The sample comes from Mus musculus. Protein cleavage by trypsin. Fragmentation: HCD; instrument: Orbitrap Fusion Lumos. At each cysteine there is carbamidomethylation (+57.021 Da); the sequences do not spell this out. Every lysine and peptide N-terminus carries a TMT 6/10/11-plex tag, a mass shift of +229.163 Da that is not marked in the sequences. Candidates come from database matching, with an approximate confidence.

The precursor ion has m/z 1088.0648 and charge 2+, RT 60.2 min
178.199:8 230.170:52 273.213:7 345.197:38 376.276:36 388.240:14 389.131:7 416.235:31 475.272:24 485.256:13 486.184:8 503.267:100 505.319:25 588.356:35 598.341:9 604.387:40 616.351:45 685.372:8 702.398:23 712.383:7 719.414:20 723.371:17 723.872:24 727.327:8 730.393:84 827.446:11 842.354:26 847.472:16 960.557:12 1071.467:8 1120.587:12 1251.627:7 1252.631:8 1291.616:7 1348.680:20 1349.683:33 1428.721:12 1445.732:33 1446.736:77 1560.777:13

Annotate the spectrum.
230.170 is intact tag | 345.197 is b1 | 376.276 is y1 | 388.240 is a2 | 389.131 is internal PMC | 416.235 is b2 | 475.272 is a3 | 485.256 is b3-18 | 486.184 is internal PPMC | 503.267 is b3 | 505.319 is y2 | 588.356 is a4 | 598.341 is b4-18 | 604.387 is y3 | 616.351 is b4 | 702.398 is a5 | 712.383 is b5-18 | 719.414 is y4 | 723.371 is y10^2 | 723.872 is y10^2 isotope | 727.327 is internal PPMCLQ | 730.393 is b5 | 827.446 is b6 | 847.472 is y5 | 960.557 is y6 | 1120.587 is y7 | 1251.627 is y8 | 1252.631 is y8 isotope | 1348.680 is y9 | 1445.732 is y10

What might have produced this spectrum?
DASINPPMCLQDVEK
Confidence: very high

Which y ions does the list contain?
y1, y2, y3, y4, y5, y6, y7, y8, y9 and y10.

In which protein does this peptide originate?
Carboxylesterase 3B (Ces3b, Q8VCU1), residues 92 to 106.